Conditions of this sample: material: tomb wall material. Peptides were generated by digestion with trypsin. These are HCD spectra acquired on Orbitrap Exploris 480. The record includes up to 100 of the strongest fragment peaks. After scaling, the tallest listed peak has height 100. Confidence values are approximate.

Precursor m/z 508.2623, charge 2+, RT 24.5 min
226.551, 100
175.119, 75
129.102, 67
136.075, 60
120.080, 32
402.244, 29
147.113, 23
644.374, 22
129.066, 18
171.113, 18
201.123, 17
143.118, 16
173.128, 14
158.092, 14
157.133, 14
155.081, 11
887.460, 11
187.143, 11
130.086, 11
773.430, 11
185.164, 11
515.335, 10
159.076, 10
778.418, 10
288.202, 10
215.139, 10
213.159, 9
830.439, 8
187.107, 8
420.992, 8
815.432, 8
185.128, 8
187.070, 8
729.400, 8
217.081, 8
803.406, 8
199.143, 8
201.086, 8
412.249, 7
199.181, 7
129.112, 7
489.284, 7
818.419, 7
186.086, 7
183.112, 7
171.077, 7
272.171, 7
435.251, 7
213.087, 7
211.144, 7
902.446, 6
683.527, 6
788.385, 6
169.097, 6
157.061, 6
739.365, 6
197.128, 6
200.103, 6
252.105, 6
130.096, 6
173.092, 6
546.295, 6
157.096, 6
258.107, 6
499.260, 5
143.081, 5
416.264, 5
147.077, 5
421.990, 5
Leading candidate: AGGGEELGGIR
Probability: 50%
Runners-up: AGGGEELGGLR (confidence 50%)
Measured neutral mass: 1014.510 Da
Peak identities for the leading candidate:
175.12  y1+
402.24  y4+
644.37  y6+
129.07  b2+
158.09  a3+
887.46  y9+
773.43  y7+
515.34  y5+
288.20  y2+
830.44  y8+
129.11  imm R
186.09  b3+
499.26  parent-H2O++